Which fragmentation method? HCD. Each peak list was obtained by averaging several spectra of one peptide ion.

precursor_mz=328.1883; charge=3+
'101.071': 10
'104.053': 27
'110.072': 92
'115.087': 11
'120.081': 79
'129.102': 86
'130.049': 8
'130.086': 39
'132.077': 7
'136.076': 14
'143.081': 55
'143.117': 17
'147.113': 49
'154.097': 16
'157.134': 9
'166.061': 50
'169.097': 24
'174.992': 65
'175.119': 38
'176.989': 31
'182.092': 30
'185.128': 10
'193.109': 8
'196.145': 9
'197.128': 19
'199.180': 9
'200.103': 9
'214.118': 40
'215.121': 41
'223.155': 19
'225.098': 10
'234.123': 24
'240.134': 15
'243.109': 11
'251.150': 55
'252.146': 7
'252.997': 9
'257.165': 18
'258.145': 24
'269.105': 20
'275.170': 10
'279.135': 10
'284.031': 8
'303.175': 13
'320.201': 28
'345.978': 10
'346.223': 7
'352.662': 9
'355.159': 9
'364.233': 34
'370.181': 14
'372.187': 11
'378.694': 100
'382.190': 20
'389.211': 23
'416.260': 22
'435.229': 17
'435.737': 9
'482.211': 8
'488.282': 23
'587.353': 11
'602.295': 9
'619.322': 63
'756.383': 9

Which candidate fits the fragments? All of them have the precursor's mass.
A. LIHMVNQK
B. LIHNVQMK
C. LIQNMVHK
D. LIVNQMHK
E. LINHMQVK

Choose A, LIHMVNQK. The counts of b and y ions that match are 8 for A, 6 for B, 4 for C, 4 for D and 4 for E.

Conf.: firm, 99%
Peak labels:
378.694,y6(2+)
110.072,immonium H
129.102,y1-H2O
619.322,y5
147.113,y1
130.086,y1-NH3
364.233,b3
104.053,immonium M
258.145,y2-NH3
488.282,y4
389.211,y3
382.190,internal-IHM
257.165,y2-H2O
370.181,y6-NH3(2+)
372.187,y3-NH3
275.170,y2
101.071,immonium Q
199.180,a2
756.383,y6
602.295,y5-NH3
482.211,internal-HMVN
346.223,b3-H2O